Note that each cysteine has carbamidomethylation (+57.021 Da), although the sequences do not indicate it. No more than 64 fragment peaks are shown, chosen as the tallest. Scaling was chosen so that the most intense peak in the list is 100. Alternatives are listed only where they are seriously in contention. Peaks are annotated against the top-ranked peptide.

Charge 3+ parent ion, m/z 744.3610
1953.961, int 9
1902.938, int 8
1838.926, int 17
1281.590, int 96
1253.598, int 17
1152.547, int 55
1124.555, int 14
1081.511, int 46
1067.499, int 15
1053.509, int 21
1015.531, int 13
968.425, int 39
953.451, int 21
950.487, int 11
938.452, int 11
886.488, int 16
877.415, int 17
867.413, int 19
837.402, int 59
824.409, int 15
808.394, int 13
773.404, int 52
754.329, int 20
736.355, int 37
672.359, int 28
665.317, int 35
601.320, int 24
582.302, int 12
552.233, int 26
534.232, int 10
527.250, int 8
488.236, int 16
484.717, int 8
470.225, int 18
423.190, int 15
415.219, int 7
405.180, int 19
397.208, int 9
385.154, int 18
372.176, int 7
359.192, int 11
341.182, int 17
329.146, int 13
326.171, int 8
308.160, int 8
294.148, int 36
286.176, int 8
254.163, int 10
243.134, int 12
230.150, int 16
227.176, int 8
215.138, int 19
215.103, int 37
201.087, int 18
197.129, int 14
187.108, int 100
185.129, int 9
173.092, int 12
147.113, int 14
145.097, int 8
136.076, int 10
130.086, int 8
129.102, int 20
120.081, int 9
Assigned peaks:
mz,ion
147.11,y1 +K
294.15,y2 +M(+15.99)
423.19,y3 +E
552.23,y4 +E
665.32,y5 +L
736.36,y6 +A
837.40,y7 +T
950.49,y8 +I
1902.94,y16
215.10,b2 +DV
329.15,b3 +N
582.30,b5 +PR
808.39,b7 +PE
968.43,b8 +C
484.72,b8^2
1081.51,b9 +L
1152.55,b10 +A
1281.59,b11 +E
129.10,y1-18
130.09,y1-17
230.15,y2-64
359.19,y3-64
405.18,y3-18
488.24,y4-64
601.32,y5-64
672.36,y6-64
773.40,y7-64
886.49,y8-64
1015.53,y9-64
1838.93,y16-64
187.11,a2
1053.51,a9
1124.56,a10
1253.60,a11
145.10,int TA-28
173.09,int TA
185.13,int LA
197.13,int IT-18
201.09,int AE
215.14,int IT
243.13,int EI
254.16,int PR
286.18,int ITA
372.18,int LEE
415.22,int AEIT
Likeliest peptide: DVNPRPECLAEITALEEM(+15.99)K [0.99]
Modifications: oxidation on M18
Chemical formula: C93H155N25O34S2
Share of listed intensity explained: 81%
Cleavages seen: 15 of 18
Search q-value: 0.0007
Neutral mass: 2230.061 Da

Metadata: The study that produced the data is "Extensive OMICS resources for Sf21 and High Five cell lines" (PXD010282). Organisms in this study: Spodoptera frugiperda and Trichoplusia ni. Cell pellets lysed by sonication in RapiGest, reduced/alkylated, TCA precipitated, LysC/trypsin digested, HLB desalted, offline high-pH RP fractionation into 10 pooled fractions; nanoLC-MS/MS DDA HCD on Orbitrap Fusion Lumos. Sample details: strain: Sf21; material: cells; extract: tryptic peptides, high pH reversed-phase prefractionated; method: MaxQuant Andromeda peak list, HCD FTMS. Peptides were generated by digestion with trypsin. Note that fragments of known charge are reported as if singly charged.